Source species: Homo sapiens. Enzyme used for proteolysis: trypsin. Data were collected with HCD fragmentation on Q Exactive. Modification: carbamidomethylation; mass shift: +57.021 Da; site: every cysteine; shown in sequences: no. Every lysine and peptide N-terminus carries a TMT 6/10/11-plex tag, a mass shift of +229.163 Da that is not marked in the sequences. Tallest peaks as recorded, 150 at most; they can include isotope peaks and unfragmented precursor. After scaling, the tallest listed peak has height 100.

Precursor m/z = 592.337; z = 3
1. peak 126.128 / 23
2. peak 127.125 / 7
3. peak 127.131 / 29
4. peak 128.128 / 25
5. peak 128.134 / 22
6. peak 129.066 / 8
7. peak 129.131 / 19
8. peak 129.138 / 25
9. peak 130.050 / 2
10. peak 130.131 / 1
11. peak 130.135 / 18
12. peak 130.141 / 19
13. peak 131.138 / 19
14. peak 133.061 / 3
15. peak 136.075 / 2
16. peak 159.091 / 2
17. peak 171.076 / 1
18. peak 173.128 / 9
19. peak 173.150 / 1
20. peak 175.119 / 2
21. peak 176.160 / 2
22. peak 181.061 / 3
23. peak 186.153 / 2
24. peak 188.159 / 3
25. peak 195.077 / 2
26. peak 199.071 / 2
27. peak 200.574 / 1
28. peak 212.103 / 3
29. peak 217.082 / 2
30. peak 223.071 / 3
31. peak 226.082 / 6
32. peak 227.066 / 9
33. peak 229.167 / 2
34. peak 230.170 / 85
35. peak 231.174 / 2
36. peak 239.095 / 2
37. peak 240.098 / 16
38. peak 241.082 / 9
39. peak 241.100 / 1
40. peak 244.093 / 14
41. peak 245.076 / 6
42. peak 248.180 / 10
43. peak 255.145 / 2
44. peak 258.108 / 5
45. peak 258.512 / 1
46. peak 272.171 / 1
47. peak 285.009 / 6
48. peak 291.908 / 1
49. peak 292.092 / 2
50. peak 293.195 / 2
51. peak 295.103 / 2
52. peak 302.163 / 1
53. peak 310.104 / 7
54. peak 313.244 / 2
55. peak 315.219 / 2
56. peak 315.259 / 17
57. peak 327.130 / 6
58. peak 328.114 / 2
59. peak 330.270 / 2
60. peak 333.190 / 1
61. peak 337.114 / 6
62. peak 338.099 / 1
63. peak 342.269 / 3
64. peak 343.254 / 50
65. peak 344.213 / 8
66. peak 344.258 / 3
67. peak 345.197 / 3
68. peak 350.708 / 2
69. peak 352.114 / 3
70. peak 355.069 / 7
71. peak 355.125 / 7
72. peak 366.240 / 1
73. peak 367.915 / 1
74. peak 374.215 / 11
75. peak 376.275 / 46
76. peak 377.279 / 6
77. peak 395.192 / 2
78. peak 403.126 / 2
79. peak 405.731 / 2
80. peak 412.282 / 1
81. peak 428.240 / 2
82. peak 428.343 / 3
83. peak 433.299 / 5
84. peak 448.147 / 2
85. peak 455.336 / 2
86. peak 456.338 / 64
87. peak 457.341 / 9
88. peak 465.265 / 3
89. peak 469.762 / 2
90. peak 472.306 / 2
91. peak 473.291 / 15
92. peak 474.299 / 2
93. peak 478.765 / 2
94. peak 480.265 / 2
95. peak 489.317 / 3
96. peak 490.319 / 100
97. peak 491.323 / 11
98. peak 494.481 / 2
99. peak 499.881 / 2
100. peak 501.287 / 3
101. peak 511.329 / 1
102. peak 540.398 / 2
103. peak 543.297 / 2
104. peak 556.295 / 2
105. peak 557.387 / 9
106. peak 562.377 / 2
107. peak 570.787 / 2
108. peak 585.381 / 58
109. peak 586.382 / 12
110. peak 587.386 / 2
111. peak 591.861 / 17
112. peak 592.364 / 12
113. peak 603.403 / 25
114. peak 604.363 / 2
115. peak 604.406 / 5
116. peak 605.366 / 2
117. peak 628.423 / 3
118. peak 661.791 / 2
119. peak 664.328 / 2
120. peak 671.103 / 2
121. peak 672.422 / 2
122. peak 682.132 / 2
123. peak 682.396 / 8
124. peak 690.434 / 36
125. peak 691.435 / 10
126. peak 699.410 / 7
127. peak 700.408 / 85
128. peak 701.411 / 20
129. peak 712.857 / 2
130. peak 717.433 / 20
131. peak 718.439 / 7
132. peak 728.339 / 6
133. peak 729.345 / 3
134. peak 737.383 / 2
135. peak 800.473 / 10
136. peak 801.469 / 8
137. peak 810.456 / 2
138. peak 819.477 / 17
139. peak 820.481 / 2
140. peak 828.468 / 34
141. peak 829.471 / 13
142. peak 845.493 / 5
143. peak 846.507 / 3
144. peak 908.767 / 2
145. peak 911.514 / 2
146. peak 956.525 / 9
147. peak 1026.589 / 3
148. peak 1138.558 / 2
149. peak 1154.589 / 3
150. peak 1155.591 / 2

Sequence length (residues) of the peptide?
Residue count: 11.

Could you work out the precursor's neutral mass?
1773.989 Da, calculated as (m/z − 1.00728) × 3.

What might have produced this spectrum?
IIEDQQESLNK
Confidence: very high, 99%

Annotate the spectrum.
126.128 = reporter; 127.125 = reporter; 127.131 = reporter; 128.128 = reporter; 128.134 = reporter; 129.131 = reporter; 129.138 = reporter; 130.131 = reporter; 130.135 = reporter; 130.141 = reporter; 131.138 = reporter; 199.071 = internal ES-H2O; 217.082 = internal ES; 227.066 = internal ED-H2O; 230.170 = whole tag; 231.174 = whole tag+i; 240.098 = internal QE-H2O; 241.100 = internal QE-H2O+i; 244.093 = internal DQ; 245.076 = internal ED; 258.108 = internal QE; 315.259 = a1; 343.254 = b1; 344.258 = b1+i; 376.275 = y1; 377.279 = y1+i; 428.343 = a2; 456.338 = b2; 457.341 = b2+i; 465.265 = y6-H2O²⁺; 472.306 = y2-H2O; 473.291 = y2-NH3; 474.299 = y2-NH3+i; 490.319 = y2; 491.323 = y2+i; 557.387 = a3; 585.381 = b3; 586.382 = b3+i; 587.386 = b3+2i; 603.403 = y3; 604.406 = y3+i; 672.422 = y4-H2O; 682.396 = b4-H2O; 690.434 = y4; 691.435 = y4+i; 700.408 = b4; 701.411 = b4+i; 800.473 = a5; 801.469 = a5+i; 810.456 = b5-H2O; 819.477 = y5; 820.481 = y5+i; 828.468 = b5; 829.471 = b5+i; 956.525 = b6; 1154.589 = b8-H2O; 1155.591 = b8-H2O+i

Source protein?
Lupus La protein (SSB, P05455), residues 318 to 328.

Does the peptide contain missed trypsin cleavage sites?
Missed cleavages: none.

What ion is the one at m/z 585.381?
You are looking at b3 at m/z 585.381, which corresponds to the first 3 residues (IIE), charge 1+.